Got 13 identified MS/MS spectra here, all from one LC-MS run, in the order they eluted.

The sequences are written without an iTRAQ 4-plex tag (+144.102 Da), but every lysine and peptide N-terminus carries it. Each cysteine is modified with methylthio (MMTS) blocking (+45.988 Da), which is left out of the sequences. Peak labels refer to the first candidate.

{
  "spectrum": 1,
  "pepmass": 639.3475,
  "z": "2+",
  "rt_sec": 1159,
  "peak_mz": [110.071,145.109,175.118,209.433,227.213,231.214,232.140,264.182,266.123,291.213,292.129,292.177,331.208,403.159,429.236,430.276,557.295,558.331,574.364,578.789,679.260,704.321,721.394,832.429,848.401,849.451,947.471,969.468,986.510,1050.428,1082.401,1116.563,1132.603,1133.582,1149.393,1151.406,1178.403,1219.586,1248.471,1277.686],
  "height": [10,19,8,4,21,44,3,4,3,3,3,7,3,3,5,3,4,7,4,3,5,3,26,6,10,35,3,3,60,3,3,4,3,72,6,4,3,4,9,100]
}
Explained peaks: 175.118 (y1 +R) | 232.140 (y2 +G) | 331.208 (y3 +V) | 430.276 (y4 +V) | 558.331 (y5 +Q) | 721.394 (y6 +Y) | 849.451 (y7 +Q) | 986.510 (y8 +H) | 292.177 (b1 +F) | 429.236 (b2 +H) | 557.295 (b3 +Q) | 848.401 (b5 +YQ) | 947.471 (b6 +V) | 832.429 (y7-NH3) | 264.182 (a1) | 1277.686 (p) | 110.071 (imm(H)) | 145.109 (whole tag)
Proposed peptides: {"FHQYQVVGR": 0.99}
Calculated mass: 1276.6798 Da
Precursor error: +0.5 ppm
Stretches of unproven order: none

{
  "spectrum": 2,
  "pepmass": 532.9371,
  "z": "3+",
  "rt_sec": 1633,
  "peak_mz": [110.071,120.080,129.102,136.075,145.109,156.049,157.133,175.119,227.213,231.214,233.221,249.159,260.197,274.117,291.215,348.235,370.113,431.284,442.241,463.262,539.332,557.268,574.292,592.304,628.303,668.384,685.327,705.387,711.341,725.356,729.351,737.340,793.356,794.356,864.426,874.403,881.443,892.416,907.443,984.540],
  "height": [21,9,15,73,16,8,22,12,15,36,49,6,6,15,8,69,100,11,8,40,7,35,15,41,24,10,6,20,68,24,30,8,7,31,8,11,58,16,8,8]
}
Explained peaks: 291.215 (y1 +K) | 348.235 (y2 +G) | 463.262 (y3 +D) | 592.304 (y4 +E) | 705.387 (y5 +L) | 442.241 (b3 +APE) | 557.268 (b4 +D) | 628.303 (b5 +A) | 729.351 (b6 +T) | 892.416 (b7 +Y) | 574.292 (y4-H2O) | 711.341 (b6-H2O) | 874.403 (b7-H2O) | 136.075 (imm(Y)) | 145.109 (whole tag)
Proposed peptides: {"APEDATYLEDGK": 0.99}
Calculated mass: 1595.7923 Da
Precursor error: -1.7 ppm
Stretches of unproven order: A1-E3

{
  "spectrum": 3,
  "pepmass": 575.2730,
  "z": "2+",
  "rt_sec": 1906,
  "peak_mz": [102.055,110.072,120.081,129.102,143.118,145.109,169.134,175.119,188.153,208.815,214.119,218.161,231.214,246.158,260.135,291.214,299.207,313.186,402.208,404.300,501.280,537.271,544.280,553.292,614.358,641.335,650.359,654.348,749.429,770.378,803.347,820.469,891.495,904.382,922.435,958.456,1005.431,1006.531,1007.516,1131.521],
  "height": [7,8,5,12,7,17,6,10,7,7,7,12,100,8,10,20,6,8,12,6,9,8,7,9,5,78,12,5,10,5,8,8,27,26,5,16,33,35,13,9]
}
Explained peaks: 291.214 (y1 +K) | 404.300 (y2 +L) | 553.292 (y3 +C) | 654.348 (y4 +T) | 803.347 (y5 +C) | 904.382 (y6 +T) | 246.158 (b1 +T) | 218.161 (a1) | 145.109 (whole tag)
Proposed peptides: {"TTCTCLK": 0.99}
Calculated mass: 1148.5306 Da
Precursor error: +0.8 ppm
Stretches of unproven order: none
Probably mixed in: DAAVLFQSR/2 at m/z 575.82, with 175.119 (y1) | 402.208 (b3) | 501.280 (b4) | 650.359 (y5) | 749.429 (y6) | 820.469 (y7)

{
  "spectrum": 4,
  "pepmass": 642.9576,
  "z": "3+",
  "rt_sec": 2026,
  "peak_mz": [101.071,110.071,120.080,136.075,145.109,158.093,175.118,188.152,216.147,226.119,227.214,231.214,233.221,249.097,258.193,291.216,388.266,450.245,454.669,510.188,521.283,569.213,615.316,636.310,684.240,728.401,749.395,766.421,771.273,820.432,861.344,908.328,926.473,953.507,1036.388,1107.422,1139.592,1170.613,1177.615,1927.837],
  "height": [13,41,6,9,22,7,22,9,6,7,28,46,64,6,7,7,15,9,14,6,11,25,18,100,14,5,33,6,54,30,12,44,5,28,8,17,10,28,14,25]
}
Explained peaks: 175.118 (y1 +R) | 569.213 (y5) | 684.240 (y6 +D) | 771.273 (y7 +S) | 908.328 (y8 +H) | 454.669 (y8 2+) | 1036.388 (y9 +Q) | 1107.422 (y10 +A) | 216.147 (b1 +A) | 450.245 (b3 +SF) | 521.283 (b4 +A) | 636.310 (b5 +D) | 749.395 (b6 +L) | 820.432 (b7 +A) | 158.093 (y1-NH3) | 510.188 (y9-NH3 2+) | 188.152 (a1) | 101.071 (imm(Q)) | 110.071 (imm(H)) | 120.080 (imm(F)) | 145.109 (whole tag)
Proposed peptides: {"ASFADLAAQHSDCSSAR": 0.99}
Calculated mass: 1925.8482 Da
Precursor error: +1.4 ppm
Stretches of unproven order: S2-F3, C13-A16

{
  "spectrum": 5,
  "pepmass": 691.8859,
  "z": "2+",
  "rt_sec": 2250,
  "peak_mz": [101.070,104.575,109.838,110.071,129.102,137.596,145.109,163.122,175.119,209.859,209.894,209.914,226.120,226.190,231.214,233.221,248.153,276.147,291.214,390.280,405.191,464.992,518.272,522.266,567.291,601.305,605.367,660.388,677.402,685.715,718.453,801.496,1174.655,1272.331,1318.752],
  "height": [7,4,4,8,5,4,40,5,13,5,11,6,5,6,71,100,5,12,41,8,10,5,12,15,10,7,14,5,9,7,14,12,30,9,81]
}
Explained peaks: 291.214 (y1 +K) | 390.280 (y2 +V) | 605.367 (y4 +SQ) | 718.453 (y5 +L) | 276.147 (b1 +M) | 405.191 (b2 +E) | 518.272 (b3 +L) | 601.305 (b4-CH4SO) | 248.153 (a1) | 101.070 (imm(Q)) | 145.109 (whole tag)
Proposed peptides: {"MELM(+15.99)LSQVK": 0.99}
Calculated mass: 1381.7553 Da
Precursor error: +1.4 ppm
Stretches of unproven order: S6-Q7

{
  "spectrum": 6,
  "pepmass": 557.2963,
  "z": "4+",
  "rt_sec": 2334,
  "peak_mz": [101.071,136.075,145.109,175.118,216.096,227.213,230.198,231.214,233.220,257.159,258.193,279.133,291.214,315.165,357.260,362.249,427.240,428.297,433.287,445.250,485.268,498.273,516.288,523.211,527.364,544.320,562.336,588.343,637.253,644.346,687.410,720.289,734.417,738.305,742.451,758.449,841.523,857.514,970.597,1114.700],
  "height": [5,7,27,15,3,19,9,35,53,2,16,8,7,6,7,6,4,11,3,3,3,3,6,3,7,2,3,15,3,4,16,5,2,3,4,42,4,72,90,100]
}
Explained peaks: 291.214 (y1 +K) | 362.249 (y2 +A) | 433.287 (y3 +A) | 562.336 (y4 +E) | 734.417 (y6 +TA) | 445.250 (b4) | 516.288 (b5 +A) | 644.346 (b6 +Q) | 544.320 (y4-H2O) | 427.240 (b4-H2O) | 498.273 (b5-H2O) | 101.071 (imm(Q)) | 136.075 (imm(Y)) | 145.109 (whole tag)
Proposed peptides: {"AAGTAQQTGSYIAQTAEAAK": 0.90}
Calculated mass: 2225.1532 Da
Precursor error: +1.3 ppm
Stretches of unproven order: A1-T4, Q7-Q14, T15-A16
Probably mixed in: LVAVSQVVR/2 at m/z 557.86, with 175.118 (y1) | 357.260 (b2) | 428.297 (b3) | 527.364 (b4) | 588.343 (y5) | 687.410 (y6) | 742.451 (b6) | 758.449 (y7) | 841.523 (b7) | 857.514 (y8)

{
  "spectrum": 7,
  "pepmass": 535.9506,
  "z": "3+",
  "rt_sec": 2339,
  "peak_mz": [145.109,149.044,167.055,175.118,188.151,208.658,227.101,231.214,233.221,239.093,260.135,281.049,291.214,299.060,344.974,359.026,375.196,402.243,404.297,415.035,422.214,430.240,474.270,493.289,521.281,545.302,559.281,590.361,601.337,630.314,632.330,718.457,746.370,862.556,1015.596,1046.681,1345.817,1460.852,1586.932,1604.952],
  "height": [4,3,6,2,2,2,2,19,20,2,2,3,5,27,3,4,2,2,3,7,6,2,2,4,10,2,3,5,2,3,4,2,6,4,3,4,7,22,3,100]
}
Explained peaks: 175.118 (y1 +R) | 375.196 (y3 +AE) | 474.270 (y4 +V) | 545.302 (y5 +A) | 632.330 (y6 +S) | 746.370 (y7 +N) | 430.240 (y8 2+ +L) | 422.214 (b3 +GYG) | 521.281 (b4 +V) | 493.289 (a4) | 145.109 (whole tag)
Proposed peptides: {"GYGVPELNSAVAER": 0.90}
Calculated mass: 1604.8280 Da
Precursor error: +1.2 ppm
Stretches of unproven order: G1-G3, P5-E6, A12-E13
Probably mixed in: DGLEALKGELK/3 at m/z 535.66, with 291.214 (y1) | 404.297 (y2) | 559.281 (b4) | 590.361 (y4) | 630.314 (b5) | 862.556 (y5) | 1015.596 (b7) | 1046.681 (y7) | 1345.817 (y10)

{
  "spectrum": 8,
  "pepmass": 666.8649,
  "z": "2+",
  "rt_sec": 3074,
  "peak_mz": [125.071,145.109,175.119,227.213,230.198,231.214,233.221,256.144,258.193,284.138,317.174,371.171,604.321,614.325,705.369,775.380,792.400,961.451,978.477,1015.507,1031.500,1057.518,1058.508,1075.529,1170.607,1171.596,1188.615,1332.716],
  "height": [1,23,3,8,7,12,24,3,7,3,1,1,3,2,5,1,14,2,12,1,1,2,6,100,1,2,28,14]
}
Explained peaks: 175.119 (y1 +R) | 604.321 (y5) | 705.369 (y6 +T) | 792.400 (y7 +S) | 978.477 (y8 +W) | 1075.529 (y9 +P) | 258.193 (b1 +L) | 775.380 (y7-NH3) | 961.451 (y8-NH3) | 1057.518 (y9-H2O) | 1058.508 (y9-NH3) | 230.198 (a1) | 1332.716 (p) | 256.144 (internal PW-CO) | 284.138 (internal PW) | 371.171 (internal PWS) | 145.109 (whole tag)
Proposed peptides: {"LPWSTGLQMR": 0.99}
Calculated mass: 1331.7142 Da
Precursor error: +0.8 ppm
Stretches of unproven order: G6-M9

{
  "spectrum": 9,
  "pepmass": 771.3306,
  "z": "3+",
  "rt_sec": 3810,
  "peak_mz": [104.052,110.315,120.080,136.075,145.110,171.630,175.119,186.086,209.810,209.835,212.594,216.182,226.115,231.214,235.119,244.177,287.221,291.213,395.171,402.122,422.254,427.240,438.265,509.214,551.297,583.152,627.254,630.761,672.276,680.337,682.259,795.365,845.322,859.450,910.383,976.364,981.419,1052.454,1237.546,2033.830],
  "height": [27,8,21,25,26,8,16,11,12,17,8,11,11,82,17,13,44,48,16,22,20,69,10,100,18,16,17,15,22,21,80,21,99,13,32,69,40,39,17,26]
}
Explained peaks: 291.213 (y1 +K) | 422.254 (y2 +M) | 551.297 (y3 +E) | 680.337 (y4 +E) | 795.365 (y5 +D) | 910.383 (y6 +D) | 981.419 (y7 +A) | 1052.454 (y8 +A) | 1237.546 (y10 +NA) | 682.259 (b5) | 845.322 (b6 +Y) | 976.364 (b7 +M) | 186.086 (internal NA) | 104.052 (imm(M)) | 136.075 (imm(Y)) | 145.110 (whole tag)
Proposed peptides: {"SSVCDYMVNAAADDEEMK": 0.99}
Calculated mass: 2310.9720 Da
Precursor error: -0.9 ppm
Stretches of unproven order: S1-D5, N9-A10

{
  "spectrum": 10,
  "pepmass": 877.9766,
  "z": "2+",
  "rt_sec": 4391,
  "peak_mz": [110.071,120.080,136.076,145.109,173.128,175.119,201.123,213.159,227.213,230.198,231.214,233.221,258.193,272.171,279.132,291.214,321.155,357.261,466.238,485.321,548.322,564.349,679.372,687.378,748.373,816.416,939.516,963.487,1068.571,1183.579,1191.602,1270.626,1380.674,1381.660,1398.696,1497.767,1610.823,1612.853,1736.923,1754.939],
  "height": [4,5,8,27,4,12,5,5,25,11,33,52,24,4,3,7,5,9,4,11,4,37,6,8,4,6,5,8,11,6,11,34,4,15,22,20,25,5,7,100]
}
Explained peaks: 175.119 (y1 +R) | 564.349 (y4 +LIY) | 679.372 (y5 +D) | 939.516 (y7 +FI) | 1068.571 (y8 +E) | 1183.579 (y9 +D) | 1270.626 (y10 +S) | 1398.696 (y11 +Q) | 1497.767 (y12 +V) | 258.193 (b1 +L) | 357.261 (b2 +V) | 485.321 (b3 +Q) | 687.378 (b5 +SD) | 816.416 (b6 +E) | 963.487 (b7 +F) | 1191.602 (b9 +ID) | 321.155 (y2-NH3) | 1380.674 (y11-H2O) | 1381.660 (y11-NH3) | 230.198 (a1) | 1754.939 (p) | 120.080 (imm(F)) | 136.076 (imm(Y)) | 145.109 (whole tag)
Proposed peptides: {"LVQSDEFIDLIYR": 0.99}
Calculated mass: 1753.9372 Da
Precursor error: +0.8 ppm
Stretches of unproven order: L10-Y12

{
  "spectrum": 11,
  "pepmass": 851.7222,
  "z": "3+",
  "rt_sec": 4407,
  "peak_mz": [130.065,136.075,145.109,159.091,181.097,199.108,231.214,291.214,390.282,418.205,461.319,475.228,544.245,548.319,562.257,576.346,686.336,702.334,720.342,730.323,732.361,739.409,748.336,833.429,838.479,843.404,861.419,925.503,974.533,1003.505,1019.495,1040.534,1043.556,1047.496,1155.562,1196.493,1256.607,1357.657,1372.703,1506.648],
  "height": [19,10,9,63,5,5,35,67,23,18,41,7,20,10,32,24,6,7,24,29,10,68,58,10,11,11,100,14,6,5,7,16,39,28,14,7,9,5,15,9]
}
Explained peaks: 291.214 (y1 +K) | 390.282 (y2 +V) | 461.319 (y3 +A) | 576.346 (y4 +D) | 739.409 (y5 +Y) | 838.479 (y6 +V) | 925.503 (y7 +S) | 1040.534 (y8 +D) | 1155.562 (y9 +D) | 1256.607 (y10 +T) | 1357.657 (y11 +T) | 1506.648 (y12 +C) | 418.205 (b3 +SAD) | 475.228 (b4 +G) | 562.257 (b5 +S) | 748.336 (b6 +W) | 861.419 (b7 +L) | 1047.496 (b8 +W) | 1196.493 (b9 +C) | 544.245 (b5-H2O) | 730.323 (b6-H2O) | 843.404 (b7-H2O) | 720.342 (a6) | 833.429 (a7) | 136.075 (imm(Y)) | 159.091 (imm(W)) | 145.109 (whole tag)
Proposed peptides: {"SADGSWLWCTTDDSVYDAVK": 0.99}
Calculated mass: 2552.1443 Da
Precursor error: +0.2 ppm
Stretches of unproven order: S1-D3

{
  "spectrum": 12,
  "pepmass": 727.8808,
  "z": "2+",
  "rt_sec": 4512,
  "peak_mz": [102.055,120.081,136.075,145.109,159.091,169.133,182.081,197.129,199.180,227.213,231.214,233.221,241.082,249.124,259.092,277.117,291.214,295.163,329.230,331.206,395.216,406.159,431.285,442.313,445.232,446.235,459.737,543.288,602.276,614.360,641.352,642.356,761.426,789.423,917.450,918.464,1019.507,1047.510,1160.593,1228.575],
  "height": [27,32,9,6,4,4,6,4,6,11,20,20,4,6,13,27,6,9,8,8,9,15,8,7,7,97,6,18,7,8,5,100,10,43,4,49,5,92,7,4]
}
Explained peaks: 182.081 (y1 +Y) | 295.163 (y2 +L) | 331.206 (b2 +SV) | 446.235 (b3 +D) | 543.288 (b4 +P) | 642.356 (b5 +V) | 789.423 (b6 +F) | 918.464 (b7 +E) | 1047.510 (b8 +E) | 1160.593 (b9 +L) | 614.360 (a5) | 761.426 (a6) | 1019.507 (a8) | 169.133 (internal PV-CO) | 197.129 (internal PV) | 241.082 (internal EE-H2O) | 249.124 (internal FE-CO) | 259.092 (internal EE) | 277.117 (internal FE) | 406.159 (internal FEE) | 602.276 (internal PVFEE) | 102.055 (imm(E)) | 120.081 (imm(F)) | 136.075 (imm(Y)) | 145.109 (whole tag)
Proposed peptides: {"SVDPVFEELLY": 0.99}
Calculated mass: 1453.7462 Da
Precursor error: +0.5 ppm
Stretches of unproven order: S1-V2

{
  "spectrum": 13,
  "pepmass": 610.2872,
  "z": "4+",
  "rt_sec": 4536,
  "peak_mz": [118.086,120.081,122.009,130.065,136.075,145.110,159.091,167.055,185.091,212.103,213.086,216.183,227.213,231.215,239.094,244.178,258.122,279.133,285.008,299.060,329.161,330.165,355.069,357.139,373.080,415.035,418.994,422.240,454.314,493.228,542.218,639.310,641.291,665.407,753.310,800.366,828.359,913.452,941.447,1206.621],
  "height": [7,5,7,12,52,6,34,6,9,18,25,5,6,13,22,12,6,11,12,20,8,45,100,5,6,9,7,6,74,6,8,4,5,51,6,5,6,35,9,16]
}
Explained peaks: 118.086 (y1 +V) | 330.165 (y3 +PD) | 493.228 (y4 +Y) | 244.178 (b1 +V) | 454.314 (b3 +PI) | 665.407 (b5 +PN) | 1206.621 (b12) | 216.183 (a1) | 185.091 (internal PS) | 212.103 (internal PN) | 213.086 (internal PD) | 258.122 (internal WA) | 329.161 (internal WAA) | 357.139 (internal PSGD) | 422.240 (internal PIPN) | 136.075 (imm(Y)) | 159.091 (imm(W)) | 145.110 (whole tag)
Proposed peptides: {"VPIPNPSGDGAGVCYWAAYPDV": 0.90}
Calculated mass: 2437.1204 Da
Precursor error: -0.3 ppm
Stretches of unproven order: P2-I3, P4-N5, P6-G12, V13-A18, P20-D21

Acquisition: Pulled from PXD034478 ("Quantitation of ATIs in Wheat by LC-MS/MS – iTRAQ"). Species listed for the study: Triticum aestivum and Triticum turgidum subsp. durum. Recorded for this sample: material: wholemeal flour (grain); extract: total extractable protein (50% 1-propanol, Tris-HCl, DTT), tryptic peptides; itraq mix: control cultivar (114, 116) and ATI-silenced line (115, 117). Proteins were cut into peptides with trypsin. Acquisition was done on Q Exactive HF.